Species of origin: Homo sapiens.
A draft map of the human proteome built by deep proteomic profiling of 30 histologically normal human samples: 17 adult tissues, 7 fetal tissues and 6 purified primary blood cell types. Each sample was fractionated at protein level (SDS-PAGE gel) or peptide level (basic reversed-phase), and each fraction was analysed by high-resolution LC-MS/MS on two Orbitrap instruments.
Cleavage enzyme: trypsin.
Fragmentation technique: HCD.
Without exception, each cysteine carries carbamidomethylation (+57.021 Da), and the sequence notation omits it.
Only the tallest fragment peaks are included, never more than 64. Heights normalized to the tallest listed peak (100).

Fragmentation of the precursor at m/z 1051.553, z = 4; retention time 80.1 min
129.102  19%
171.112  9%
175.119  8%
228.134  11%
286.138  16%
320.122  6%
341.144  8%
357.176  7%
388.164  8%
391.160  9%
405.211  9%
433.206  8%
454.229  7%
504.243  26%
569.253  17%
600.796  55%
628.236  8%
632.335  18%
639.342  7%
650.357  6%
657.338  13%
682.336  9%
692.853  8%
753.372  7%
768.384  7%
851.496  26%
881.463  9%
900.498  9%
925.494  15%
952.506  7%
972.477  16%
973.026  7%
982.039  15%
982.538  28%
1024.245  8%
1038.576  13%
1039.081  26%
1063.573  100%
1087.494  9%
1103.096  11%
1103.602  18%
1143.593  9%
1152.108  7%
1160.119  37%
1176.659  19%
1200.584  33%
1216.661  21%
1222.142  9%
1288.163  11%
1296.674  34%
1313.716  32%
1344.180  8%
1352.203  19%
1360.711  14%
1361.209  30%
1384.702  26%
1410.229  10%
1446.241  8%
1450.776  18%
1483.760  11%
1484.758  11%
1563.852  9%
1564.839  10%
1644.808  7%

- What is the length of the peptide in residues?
  Peptide length = 37 residues.

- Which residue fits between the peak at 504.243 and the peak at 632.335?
  The gap amounts to 128.092; the matching residue is lysine (K) at residue mass 128.095.

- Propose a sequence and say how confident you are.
  1. LGDFAKPENIDLAVQCLNELITNALHHIPDVITYLSR (confidence 99%)

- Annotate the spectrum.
  171.11 b2; 175.12 y1; 228.13 int(NI); 286.14 b3; 320.12 int(GDF); 341.14 int(PEN); 357.18 int(ENI); 388.16 int(VQC); 391.16 int(GDFA); 405.21 a4; 433.21 b4; 454.23 int(PENI); 504.24 b5; 569.25 int(PENID); 600.80 b11 2+; 632.34 b6; 639.34 y5; 657.34 b12 2+; 682.34 int(PENIDL); 692.85 b13 2+; 851.50 y7; 925.49 y16 2+; 972.48 b9; 973.03 y17-H2O 2+; 982.04 y17 2+; 982.54 y17 2+ M+1; 1038.58 y18 2+; 1039.08 y18 2+ M+1; 1063.57 y9; 1103.10 y19 2+; 1103.60 y19 2+ M+1; 1160.12 y20 2+; 1176.66 y10; 1200.58 b11; 1216.66 y21 2+; 1288.16 y22-NH3 2+; 1296.67 y22 2+; 1313.72 y11; 1352.20 y23-NH3 2+; 1360.71 y23 2+; 1361.21 y23 2+ M+1; 1384.70 b13; 1410.23 y24 2+; 1450.78 y12; 1483.76 b14; 1484.76 b14 M+1; 1563.85 y13